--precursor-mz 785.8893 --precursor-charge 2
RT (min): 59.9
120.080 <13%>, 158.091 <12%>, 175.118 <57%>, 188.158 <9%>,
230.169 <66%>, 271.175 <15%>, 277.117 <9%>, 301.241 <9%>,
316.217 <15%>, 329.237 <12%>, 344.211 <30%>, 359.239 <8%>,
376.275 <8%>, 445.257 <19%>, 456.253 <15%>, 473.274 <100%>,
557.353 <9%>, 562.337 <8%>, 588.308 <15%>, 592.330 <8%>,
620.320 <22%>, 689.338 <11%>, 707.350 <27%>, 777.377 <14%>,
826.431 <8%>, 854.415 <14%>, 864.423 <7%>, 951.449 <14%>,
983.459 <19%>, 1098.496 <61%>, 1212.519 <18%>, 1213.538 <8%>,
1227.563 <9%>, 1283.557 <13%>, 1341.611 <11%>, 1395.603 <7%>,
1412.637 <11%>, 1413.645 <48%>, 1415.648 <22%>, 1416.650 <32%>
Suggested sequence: (+229.16)-NEFSFEDNAIR (prob. 99%)
Modified residues: a TMT 6/10/11-plex tag on the N-terminus
Elemental formula: C66[13C]4H104N17[15N]O23
Theoretical neutral mass: 1569.7626 Da
Mass error: +0.9 ppm
Neutral mass: 1569.764 Da
Stretches of unproven order: E2-F3
Assigned peaks:
- y4, 473.274
- whole tag, 230.169
- b7, 1098.496
- y1, 175.118
- b1, 344.211
- b4, 707.350
- b3, 620.320
- b6, 983.459
- a2, 445.257
- b8, 1212.519
- y2-NH3, 271.175
- y5, 588.308
- y4-NH3, 456.253
- a1, 316.217
- p-NH3(2+), 777.377
- y8, 951.449
- b5, 854.415
- imm(F), 120.080
- b9, 1283.557
- y1-NH3, 158.091
- b4-H2O, 689.338
- y10, 1227.563
- internal-EF, 277.117
- y3, 359.239
- a3, 592.330
- y7, 864.423

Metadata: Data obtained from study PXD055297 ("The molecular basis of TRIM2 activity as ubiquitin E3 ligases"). The study's record names Homo sapiens and Mus musculus. The sample: method: TMT isobaric labelling, high pH reversed-phase fractionation, nanoLC-MS/MS DDA; fraction: fraction 7. Protease used: trypsin. Precursor fragmentation: HCD.